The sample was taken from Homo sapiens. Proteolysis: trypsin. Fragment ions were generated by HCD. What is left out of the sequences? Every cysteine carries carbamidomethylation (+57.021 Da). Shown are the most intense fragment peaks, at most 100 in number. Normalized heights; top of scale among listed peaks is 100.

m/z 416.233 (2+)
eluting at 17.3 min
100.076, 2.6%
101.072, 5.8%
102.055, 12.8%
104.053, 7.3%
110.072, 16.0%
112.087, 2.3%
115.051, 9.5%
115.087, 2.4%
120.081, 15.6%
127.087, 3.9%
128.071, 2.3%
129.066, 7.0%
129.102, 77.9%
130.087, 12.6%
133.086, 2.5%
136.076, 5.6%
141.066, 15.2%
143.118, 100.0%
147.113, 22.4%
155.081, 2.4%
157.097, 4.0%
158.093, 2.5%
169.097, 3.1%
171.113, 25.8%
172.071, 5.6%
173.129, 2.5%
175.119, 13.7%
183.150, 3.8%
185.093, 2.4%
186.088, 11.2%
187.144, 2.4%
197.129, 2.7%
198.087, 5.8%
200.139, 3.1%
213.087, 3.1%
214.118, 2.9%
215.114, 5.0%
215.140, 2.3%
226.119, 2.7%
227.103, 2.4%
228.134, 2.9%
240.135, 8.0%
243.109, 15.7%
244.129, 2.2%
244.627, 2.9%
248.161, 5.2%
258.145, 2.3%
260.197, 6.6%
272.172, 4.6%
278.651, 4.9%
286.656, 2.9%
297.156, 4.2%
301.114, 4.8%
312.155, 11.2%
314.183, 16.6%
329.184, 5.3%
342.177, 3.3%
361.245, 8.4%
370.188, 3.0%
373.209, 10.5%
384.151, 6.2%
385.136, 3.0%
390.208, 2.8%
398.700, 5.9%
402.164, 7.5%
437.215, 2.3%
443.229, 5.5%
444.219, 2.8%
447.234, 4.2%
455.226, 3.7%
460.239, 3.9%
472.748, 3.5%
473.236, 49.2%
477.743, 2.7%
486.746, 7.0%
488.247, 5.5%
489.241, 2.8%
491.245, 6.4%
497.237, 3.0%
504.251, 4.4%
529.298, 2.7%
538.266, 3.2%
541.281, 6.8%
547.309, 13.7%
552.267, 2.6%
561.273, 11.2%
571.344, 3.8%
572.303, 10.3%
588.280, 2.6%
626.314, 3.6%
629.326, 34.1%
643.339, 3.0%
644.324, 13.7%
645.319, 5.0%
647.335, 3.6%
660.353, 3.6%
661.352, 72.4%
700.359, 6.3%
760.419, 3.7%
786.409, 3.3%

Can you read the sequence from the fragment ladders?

The precursor at m/z 416.233 with charge 2+ has a neutral mass of 830.451 Da.

y series, reading in from the C-terminus, initial value water plus a proton (19.018):
y1 147.113: +128.095 = K
y2 260.197: +113.084 = L/I
y3 361.245: +101.048 = T
y(n) 547.309: +186.064 = possibly W, or A + D, or E + G (order not shown)
y(n) 661.352: +114.043 = N
y(n) 760.419: +99.067 = V
Delta mass, final y ion to intact peptide (MH+): 71.04 = A

b series, N-terminal end first, starting from the mass of a proton (1.007):
b2 171.113: +170.106 = possibly A + V, or G + L/I (order not shown)
b4 342.177: +171.064 = possibly G + N (order not shown)

The complement of y 547.309 lies 57.02 from b 342.177: G
The complement of y 361.245 lies 129.04 from b 342.177: E

Peptide: AVNGETLK | calculated mass: 830.450 Da. Caveat: nothing in these steps tells L from I.

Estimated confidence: high
Ions assigned: [(102.06, "immonium E"), (129.10, "y1-18"), (130.09, "y1-17"), (143.12, "a2"), (147.11, "y1"), (171.11, "b2"), (260.20, "y2"), (301.11, "internal-NGE"), (314.18, "a4"), (342.18, "b4"), (361.25, "y3"), (402.16, "internal-NGET"), (529.30, "y5-18"), (547.31, "y5"), (643.34, "y6-18"), (644.32, "y6-17"), (661.35, "y6"), (760.42, "y7")]